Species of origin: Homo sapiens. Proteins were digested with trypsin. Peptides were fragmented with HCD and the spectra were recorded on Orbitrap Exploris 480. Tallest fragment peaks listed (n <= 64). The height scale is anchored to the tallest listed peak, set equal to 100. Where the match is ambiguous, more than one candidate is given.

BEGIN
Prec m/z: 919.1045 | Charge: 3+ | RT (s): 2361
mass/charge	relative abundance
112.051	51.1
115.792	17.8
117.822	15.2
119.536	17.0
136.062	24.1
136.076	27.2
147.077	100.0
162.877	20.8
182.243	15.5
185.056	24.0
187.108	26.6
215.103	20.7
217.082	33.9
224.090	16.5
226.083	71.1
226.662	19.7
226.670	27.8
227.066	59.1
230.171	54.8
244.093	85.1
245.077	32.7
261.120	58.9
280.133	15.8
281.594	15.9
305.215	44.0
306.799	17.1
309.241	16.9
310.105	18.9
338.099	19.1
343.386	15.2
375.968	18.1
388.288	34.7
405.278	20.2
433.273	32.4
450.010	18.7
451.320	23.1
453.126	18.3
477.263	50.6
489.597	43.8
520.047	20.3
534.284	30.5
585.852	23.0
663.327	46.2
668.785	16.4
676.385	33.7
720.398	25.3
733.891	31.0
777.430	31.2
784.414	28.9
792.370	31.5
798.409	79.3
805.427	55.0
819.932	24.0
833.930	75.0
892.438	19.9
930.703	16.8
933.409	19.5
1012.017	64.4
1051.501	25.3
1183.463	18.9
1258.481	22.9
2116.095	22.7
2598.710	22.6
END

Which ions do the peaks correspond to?
147.077 = y1 | 244.093 = y2-NH3 | 798.409 = b9²⁺ | 833.930 = b10²⁺ | 1012.017 = b13²⁺ | 261.120 = y2 | 477.263 = b2 | 663.327 = b4 | 305.215 = cleaved tag | 792.370 = b5 | 733.891 = b8²⁺ | 534.284 = b3

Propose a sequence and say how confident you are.
[TMTpro]-GDGEEQNK[TMTpro]EALQDVEDENQ
Probability correct: 99%

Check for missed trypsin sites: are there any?
Missed sites: 1, after K8.

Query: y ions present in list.
y1 and y2.

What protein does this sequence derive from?
14-3-3 protein epsilon (YWHAE, P62258), residues 237 to 255.

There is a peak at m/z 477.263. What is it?
It is b2 at m/z 477.263: the first 2 residues (GD), charge 1+.